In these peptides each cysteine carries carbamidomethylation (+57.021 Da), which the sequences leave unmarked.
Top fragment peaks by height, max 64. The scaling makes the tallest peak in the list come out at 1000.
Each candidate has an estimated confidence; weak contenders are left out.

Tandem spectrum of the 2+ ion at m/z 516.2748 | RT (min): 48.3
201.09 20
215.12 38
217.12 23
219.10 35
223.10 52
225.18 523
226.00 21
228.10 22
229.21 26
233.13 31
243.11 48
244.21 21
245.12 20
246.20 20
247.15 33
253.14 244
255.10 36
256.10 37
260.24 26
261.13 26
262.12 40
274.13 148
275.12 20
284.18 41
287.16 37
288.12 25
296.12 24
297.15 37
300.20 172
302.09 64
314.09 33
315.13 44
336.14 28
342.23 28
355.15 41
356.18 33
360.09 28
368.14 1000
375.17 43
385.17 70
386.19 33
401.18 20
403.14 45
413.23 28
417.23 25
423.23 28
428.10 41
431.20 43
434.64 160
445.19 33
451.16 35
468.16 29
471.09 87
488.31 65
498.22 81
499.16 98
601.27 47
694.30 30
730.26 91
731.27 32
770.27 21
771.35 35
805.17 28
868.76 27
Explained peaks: 262.12: y(2); 375.17: y(3); 488.31: y(4); 601.27: y(5); 730.26: y(6); 302.09: b(2); 431.20: b(3); 274.13: a(2); 403.14: a(3); 731.27: y(6) isotope
Top hit: DWEIILDK
Assignment confidence: fairly confident
Mods: none
Calculated monoisotopic mass: 1030.5335 Da
Precursor mass error: +1.5 ppm
Backbone bonds with an ion: 5 of 7
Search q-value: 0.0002
Observed mass: 1030.535 Da
Residues the ladder does not order: D1-W2, D7-K8

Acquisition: The sample is from Bacillus subtilis subsp. subtilis NCIB 3610 = ATCC 6051 = DSM 10. Recorded for this sample: strain: NCIB 3610; material: pellicle biofilm cells; time: 32 h. The sample was digested using trypsin. Precursors were fragmented using HCD. Expect fragment mass errors of up to 0.5 m/z.